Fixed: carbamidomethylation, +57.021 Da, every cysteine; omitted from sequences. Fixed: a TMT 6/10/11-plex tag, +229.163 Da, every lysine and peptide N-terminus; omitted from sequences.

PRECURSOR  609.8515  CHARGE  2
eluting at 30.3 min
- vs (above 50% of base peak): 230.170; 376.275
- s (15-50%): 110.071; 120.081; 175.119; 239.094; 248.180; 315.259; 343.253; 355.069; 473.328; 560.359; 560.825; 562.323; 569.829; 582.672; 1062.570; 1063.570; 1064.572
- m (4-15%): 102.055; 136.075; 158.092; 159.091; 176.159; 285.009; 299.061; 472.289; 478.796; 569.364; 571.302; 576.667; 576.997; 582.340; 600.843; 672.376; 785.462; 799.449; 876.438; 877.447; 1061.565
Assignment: IEEALASTR
ID confidence: high
Not ruled out: n/a
Modifications: only the fixed ones | Molecular formula: C49[13C]4H92N13[15N]O18 | Error: +5.4 ppm | Cleavages seen: 5 of 8 | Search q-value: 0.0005 | Observed mass: 1217.688 Da | Order taken from the database: E3-A4, A6-T8
Assignments:
m/z 230.170: intact tag
m/z 175.119: y1
m/z 343.253: b1
m/z 315.259: a1
m/z 672.376: b4
m/z 877.447: y8 M+1
m/z 876.438: y8
m/z 600.843: parent-H2O²⁺
m/z 472.289: b2
m/z 102.055: immonium E
m/z 158.092: y1-NH3
m/z 785.462: b5

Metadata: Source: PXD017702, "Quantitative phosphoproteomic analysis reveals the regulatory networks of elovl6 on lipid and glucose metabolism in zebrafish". The material is from Danio rerio. Experimental condition: material: liver; extract: IMAC phosphopeptide enrichment; tmt mix: wild type and elovl6 knockout livers. The peptides come from proteins digested with trypsin. Which instrument and fragmentation? Q Exactive Plus and HCD.